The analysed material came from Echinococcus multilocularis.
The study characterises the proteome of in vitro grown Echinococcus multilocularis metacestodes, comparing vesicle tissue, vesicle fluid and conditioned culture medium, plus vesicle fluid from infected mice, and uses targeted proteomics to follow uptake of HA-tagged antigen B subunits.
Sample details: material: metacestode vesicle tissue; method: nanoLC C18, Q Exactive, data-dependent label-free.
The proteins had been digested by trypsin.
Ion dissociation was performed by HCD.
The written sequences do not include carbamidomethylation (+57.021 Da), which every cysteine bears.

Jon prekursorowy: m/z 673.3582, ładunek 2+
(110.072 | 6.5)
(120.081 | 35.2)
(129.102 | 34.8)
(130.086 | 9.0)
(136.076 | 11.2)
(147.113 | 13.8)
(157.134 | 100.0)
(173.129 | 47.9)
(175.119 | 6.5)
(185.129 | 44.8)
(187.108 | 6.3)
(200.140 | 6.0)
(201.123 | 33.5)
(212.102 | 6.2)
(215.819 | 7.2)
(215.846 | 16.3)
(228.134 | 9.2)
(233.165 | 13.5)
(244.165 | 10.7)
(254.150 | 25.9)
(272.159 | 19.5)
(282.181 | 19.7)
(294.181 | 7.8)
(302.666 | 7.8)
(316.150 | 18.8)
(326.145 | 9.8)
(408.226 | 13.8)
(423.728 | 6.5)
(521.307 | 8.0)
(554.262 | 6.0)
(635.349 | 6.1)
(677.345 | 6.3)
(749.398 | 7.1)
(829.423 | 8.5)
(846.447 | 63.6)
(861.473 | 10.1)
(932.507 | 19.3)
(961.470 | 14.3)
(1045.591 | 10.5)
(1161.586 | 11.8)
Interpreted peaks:
y(1): 147.113
y(2): 294.181
y(3): 408.226
y(4): 521.307
y(5): 635.349
y(6): 749.398
y(7): 846.447
y(7)++: 423.728
y(8): 961.470
y(10): 1161.586
b(2): 185.129
b(3): 272.159
y(1)-H2O: 129.102
y(1)-NH3: 130.086
y(7)-NH3: 829.423
b(3)-H2O: 254.150
a(2): 157.134
a(3): 244.165
IS-CO internal: 173.129
NL-CO internal: 200.140
IS internal: 201.123
PN internal: 212.102
NL internal: 228.134
SLD internal: 316.150
PNN internal: 326.145
Imm-F: 120.081
Call: AISLDPNNLNFK
Confidence: 99%
PTMs: none | Chemical formula: C60H96N16O19 | Calculated mass: 1344.7038 Da | Precursor mass error: -1.4 ppm | Cleavages seen: 10 of 11 | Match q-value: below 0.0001 | Species: Echinococcus multilocularis | Precursor neutral mass: 1344.702 Da